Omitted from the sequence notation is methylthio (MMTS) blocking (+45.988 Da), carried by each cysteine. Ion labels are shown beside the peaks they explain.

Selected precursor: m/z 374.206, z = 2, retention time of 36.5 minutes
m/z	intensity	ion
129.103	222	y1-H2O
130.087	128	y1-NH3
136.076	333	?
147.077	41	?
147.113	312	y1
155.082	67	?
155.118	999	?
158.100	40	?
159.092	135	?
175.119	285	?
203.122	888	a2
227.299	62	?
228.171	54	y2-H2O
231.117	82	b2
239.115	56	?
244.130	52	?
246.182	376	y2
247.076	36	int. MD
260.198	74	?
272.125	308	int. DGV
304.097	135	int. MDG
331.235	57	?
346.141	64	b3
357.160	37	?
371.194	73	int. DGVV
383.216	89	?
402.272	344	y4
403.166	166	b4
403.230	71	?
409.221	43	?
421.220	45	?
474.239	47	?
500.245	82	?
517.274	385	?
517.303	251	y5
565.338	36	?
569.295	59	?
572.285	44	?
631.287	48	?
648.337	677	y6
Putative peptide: VMDGVVK
Certainty: 0.99

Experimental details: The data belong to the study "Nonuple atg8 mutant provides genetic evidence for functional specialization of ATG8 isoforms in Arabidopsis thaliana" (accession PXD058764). The sample was sourced from Arabidopsis thaliana. The sample: strain: Col-0; material: seedlings, 7-day-old; extract: streptavidin pull-down of biotinylated proteins, on-bead trypsin digest. Enzyme: trypsin. MS/MS on Orbitrap Exploris 480, fragmentation by HCD.